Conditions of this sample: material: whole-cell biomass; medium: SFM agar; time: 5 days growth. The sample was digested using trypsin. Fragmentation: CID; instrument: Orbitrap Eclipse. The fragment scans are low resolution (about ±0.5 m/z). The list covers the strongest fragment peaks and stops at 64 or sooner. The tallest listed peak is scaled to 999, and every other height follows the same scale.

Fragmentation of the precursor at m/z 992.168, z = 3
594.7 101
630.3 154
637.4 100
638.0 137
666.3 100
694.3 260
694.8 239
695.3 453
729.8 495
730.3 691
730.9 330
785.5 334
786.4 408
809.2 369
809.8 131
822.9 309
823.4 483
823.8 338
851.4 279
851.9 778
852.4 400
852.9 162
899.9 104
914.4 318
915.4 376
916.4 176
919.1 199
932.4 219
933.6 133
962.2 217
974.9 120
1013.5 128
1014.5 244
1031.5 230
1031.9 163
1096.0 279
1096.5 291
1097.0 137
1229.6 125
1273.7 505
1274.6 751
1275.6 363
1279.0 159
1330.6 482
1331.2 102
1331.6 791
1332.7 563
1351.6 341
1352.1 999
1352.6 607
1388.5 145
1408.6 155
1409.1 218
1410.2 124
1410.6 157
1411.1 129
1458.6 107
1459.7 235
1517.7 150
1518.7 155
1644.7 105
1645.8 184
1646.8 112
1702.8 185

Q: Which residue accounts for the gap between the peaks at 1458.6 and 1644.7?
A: Gap 186.1: tryptophan (W), residue mass 186.1.

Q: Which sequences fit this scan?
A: (+304.21)-DRGEGLPSAAEAWGPYVEGPIEDVR
Match confidence: confident

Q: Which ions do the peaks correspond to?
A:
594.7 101 ?
630.3 154 ?
637.4 100 y11++
638.0 137 ?
666.3 100 y12++
694.3 260 b11++
694.8 239 ?
695.3 453 ?
729.8 495 ?
730.3 691 b12++
730.9 330 ?
785.5 334 y7
786.4 408 ?
809.2 369 ?
809.8 131 ?
822.9 309 ?
823.4 483 b13++
823.8 338 ?
851.4 279 ?
851.9 778 b14++
852.4 400 y24+++
852.9 162 ?
899.9 104 b15++
914.4 318 y8
915.4 376 b6-NH3
916.4 176 b6-NH3 13C
919.1 199 ?
932.4 219 b6
933.6 133 b6 13C
962.2 217 ?
974.9 120 ?
1013.5 128 y9
1014.5 244 ?
1031.5 230 b17++
1031.9 163 ?
1096.0 279 b18++
1096.5 291 ?
1097.0 137 ?
1229.6 125 b21++
1273.7 505 y11
1274.6 751 ?
1275.6 363 ?
1279.0 159 ?
1330.6 482 y12
1331.2 102 ?
1331.6 791 ?
1332.7 563 ?
1351.6 341 b23++
1352.1 999 ?
1352.6 607 ?
1388.5 145 ?
1408.6 155 ?
1409.1 218 ?
1410.2 124 ?
1410.6 157 ?
1411.1 129 ?
1458.6 107 b12
1459.7 235 ?
1517.7 150 ?
1518.7 155 ?
1644.7 105 b13
1645.8 184 ?
1646.8 112 ?
1702.8 185 ?

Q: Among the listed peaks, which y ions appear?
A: y7, y8, y9, y11, y12 and y24.

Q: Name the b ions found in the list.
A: b6, b11, b12, b13, b14, b15, b17, b18, b21 and b23.